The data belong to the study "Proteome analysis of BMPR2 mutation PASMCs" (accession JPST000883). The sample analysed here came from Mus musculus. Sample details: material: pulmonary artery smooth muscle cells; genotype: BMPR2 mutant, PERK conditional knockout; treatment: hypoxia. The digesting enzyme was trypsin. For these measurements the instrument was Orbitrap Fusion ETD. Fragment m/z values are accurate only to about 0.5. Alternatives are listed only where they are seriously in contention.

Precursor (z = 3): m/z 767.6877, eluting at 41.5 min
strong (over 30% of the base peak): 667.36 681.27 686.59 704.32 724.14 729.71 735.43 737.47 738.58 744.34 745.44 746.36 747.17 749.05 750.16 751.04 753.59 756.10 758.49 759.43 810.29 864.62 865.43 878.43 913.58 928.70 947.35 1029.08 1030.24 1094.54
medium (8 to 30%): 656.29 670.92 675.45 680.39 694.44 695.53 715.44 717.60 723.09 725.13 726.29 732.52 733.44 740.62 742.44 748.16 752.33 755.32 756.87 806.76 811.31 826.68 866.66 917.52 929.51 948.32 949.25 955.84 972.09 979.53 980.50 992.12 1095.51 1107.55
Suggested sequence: LMNSKGEYQGVFHC[Carbamidomethyl]AMETAK
Reliability: strong, 90%
Also possible: none close
Molecular formula: C98H153N27O31S3; Calculated mass: 2300.0388 Da; Precursor error: +1.1 ppm; Backbone bonds with an ion: 7 of 19; Protein: Mitochondrial dicarboxylate carrier (Slc25a10, Q9QZD8); Position in protein: 226-245; Organism: Mus musculus; Residues the ladder does not order: L1-M2, G6-F12, C14-E17, T18-K20
Peak labels: b_13 2+ at 746.36, y_7 at 810.29, y_7 iso1 at 811.31, y_15 2+ at 864.62, y_16 2+ at 928.70, y_8 at 947.35, y_8 iso1 at 948.32, y_17 2+ at 972.09, b_17 2+ at 992.12, y_18 2+ at 1029.08, y_9 or y_19 2+ at 1094.54